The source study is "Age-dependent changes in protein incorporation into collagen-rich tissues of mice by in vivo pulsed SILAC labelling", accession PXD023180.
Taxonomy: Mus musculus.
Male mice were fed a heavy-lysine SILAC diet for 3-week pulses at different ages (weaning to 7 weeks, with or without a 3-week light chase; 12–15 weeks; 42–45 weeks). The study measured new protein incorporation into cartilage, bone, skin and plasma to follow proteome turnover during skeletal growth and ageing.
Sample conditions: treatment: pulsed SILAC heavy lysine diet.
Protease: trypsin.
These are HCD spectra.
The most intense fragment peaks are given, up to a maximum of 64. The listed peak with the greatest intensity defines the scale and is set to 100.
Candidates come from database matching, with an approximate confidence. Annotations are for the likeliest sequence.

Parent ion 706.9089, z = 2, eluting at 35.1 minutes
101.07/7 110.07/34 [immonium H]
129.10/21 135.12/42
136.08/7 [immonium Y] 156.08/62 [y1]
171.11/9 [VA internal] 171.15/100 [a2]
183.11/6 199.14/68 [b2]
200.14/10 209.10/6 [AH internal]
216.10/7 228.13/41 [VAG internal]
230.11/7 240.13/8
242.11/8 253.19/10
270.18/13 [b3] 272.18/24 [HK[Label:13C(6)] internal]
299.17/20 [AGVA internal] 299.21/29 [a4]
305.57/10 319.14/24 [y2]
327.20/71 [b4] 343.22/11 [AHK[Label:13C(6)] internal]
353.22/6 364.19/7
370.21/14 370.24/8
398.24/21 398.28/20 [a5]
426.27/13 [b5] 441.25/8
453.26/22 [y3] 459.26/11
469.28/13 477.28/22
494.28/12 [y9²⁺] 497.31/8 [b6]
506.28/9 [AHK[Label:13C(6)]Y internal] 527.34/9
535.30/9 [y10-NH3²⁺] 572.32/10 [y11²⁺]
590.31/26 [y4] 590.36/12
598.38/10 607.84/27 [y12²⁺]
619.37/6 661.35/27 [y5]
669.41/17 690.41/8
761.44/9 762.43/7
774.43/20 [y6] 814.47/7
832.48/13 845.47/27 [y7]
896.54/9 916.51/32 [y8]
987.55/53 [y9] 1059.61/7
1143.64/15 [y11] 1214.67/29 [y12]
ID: VVAGVAAALAHK[Label:13C(6)]YH, 99%
Molecular formula: C59[13C]6H103N19O16 | Monoisotopic mass: 1411.8031 Da | Bonds covered: 12 of 13 | Residues the ladder does not order: none